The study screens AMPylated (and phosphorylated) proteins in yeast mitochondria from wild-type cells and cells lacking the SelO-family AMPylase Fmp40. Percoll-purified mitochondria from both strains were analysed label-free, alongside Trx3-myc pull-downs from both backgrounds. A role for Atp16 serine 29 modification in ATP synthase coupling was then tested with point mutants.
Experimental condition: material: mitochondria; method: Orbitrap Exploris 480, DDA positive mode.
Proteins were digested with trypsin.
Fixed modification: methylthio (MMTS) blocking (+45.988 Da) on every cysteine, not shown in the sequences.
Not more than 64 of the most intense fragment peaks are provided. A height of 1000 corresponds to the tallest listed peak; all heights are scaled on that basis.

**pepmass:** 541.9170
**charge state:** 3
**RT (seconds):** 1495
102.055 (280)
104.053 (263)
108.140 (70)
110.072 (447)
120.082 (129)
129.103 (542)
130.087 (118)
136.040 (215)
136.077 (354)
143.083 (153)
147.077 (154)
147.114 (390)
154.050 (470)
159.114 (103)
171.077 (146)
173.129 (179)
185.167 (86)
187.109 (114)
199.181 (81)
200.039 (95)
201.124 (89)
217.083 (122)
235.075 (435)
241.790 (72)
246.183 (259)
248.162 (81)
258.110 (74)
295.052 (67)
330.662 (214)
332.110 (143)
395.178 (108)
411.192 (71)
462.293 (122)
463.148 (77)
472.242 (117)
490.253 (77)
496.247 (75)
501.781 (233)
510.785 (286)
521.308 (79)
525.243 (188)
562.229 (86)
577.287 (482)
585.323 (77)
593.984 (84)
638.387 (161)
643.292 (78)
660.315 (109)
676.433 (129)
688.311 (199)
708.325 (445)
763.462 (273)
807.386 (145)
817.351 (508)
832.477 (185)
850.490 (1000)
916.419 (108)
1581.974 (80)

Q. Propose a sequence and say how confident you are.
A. SSVHNYEVMSEDVK, probability 0.99

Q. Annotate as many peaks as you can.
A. y1-H2O (129.10), b7 (817.35), y5 (577.29), imm H (110.07), y6 (708.33), y1 (147.11), imm Y (136.08), imm E (102.06), imm M (104.05), y2 (246.18), b6 (688.31), b5 (525.24), a2 (147.08), y7 (807.39), SED internal (332.11), y1-NH3 (130.09), y4-H2O (472.24), a6 (660.32), b8 (916.42), MSED internal (463.15), y4 (490.25)

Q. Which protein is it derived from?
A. Probable alcohol acetyltransferase (IMO32, P53219), residues 119 to 132.

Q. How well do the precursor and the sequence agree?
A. Computed m/z 541.9155, giving +2.8 ppm error.

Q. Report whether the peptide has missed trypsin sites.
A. Count: 0.